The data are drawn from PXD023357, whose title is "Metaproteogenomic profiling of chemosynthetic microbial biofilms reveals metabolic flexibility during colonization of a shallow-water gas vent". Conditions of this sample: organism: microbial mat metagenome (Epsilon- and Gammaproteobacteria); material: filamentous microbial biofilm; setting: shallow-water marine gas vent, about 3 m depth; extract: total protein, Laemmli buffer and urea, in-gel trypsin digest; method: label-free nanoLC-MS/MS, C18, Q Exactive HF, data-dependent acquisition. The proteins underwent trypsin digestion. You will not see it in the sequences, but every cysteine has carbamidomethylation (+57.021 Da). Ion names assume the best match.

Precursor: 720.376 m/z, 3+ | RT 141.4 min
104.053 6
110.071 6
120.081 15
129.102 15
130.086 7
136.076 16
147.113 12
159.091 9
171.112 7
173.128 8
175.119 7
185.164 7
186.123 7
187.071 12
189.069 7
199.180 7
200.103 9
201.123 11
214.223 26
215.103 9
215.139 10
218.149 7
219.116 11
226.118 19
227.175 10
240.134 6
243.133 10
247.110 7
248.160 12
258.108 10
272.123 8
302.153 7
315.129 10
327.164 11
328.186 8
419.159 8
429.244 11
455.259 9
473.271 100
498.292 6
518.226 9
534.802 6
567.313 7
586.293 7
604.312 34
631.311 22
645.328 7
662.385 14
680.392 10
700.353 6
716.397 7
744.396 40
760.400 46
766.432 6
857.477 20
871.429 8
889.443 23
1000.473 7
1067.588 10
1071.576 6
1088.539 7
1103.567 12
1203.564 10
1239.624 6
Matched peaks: 147.113 [y(1)] | 248.160 [y(2)] | 473.271 [y(4)] | 604.312 [y(5)] | 760.400 [y(7)] | 889.443 [y(8)] | 1088.539 [y(10)] | 1203.564 [y(11)] | 247.110 [b(2)] | 419.159 [b(4)] | 518.226 [b(5)] | 631.311 [b(6)] | 744.396 [b(7)] | 857.477 [b(8)] | 1071.576 [b(10)] | 129.102 [y(1)-H2O] | 130.086 [y(1)-NH3] | 455.259 [y(4)-H2O] | 871.429 [y(8)-H2O] | 1000.473 [y(9)-NH3] | 567.313 [b(6)-CH4SO] | 680.392 [b(7)-CH4SO] | 219.116 [a(2)] | 716.397 [a(7)] | 187.071 [DA internal] | 199.180 [LL-CO internal] | 200.103 [AQ internal] | 215.103 [VD internal] | 226.118 [PQ internal] | 227.175 [LL internal] | 258.108 [QE internal] | 272.123 [VDG internal] | 315.129 [DAQ internal] | 327.164 [PQT internal] | 328.186 [LVD internal] | 104.053 [Imm-M]
Sequence: M(ox)VDGVLLLVDAQEGVMPQTK, 99%
Modifications: oxidation on M1 | Bond coverage: 14 of 19 | Neutral mass: 2158.106 Da | Order not shown by the fragments: M1-V2, D3-G4, A11-Q12, G14-V15, P17-Q18